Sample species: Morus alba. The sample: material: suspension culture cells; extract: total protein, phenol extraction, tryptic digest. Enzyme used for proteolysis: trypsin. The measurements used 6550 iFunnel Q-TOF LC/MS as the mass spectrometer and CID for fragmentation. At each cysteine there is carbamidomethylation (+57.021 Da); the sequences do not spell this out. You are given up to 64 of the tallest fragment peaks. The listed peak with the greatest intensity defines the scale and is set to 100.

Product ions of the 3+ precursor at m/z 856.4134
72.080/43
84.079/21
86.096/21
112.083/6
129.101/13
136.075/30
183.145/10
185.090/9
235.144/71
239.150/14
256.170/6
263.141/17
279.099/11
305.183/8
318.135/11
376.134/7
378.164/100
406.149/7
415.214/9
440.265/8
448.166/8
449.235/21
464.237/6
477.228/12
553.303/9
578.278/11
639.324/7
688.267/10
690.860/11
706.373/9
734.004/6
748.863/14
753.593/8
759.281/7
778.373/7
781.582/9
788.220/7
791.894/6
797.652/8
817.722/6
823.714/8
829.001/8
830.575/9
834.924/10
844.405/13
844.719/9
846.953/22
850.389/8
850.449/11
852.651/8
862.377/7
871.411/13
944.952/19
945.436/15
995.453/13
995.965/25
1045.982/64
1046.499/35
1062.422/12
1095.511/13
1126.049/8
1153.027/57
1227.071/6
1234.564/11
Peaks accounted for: 305.18 is y3, 690.86 is y14 2+, 871.41 is y17 2+, 944.95 is y18 2+, 995.45 is y19 2+, 1045.98 is y20 2+, 1095.51 is y21 2+, 1153.03 is y22 2+, 1234.56 is y23 2+, 263.14 is b2, 378.16 is b3, 477.23 is b4, 578.28 is b5, 129.10 is y1-H2O, 235.14 is a2, 449.24 is a4, 850.39 is prec-H2O 3+, 72.08 is imm V, 84.08 is imm K-NH3, 86.10 is imm L/I, 136.08 is imm Y
Plausible peptides:
1. VYDVTTFMDDHPGGDEVLLSATGK (fairly high, 90%)
Molecular formula: C112H171N27O40S
Mass error: +11.1 ppm
Backbone bonds with an ion: 9 of 23
From protein: Cytochrome b5 isoform 1 (L484_001660, W9QM38)
Location: 30-53
Precursor neutral mass: 2566.218 Da
Residues whose order the peaks leave open: M8-D10, H11-A21, T22-K24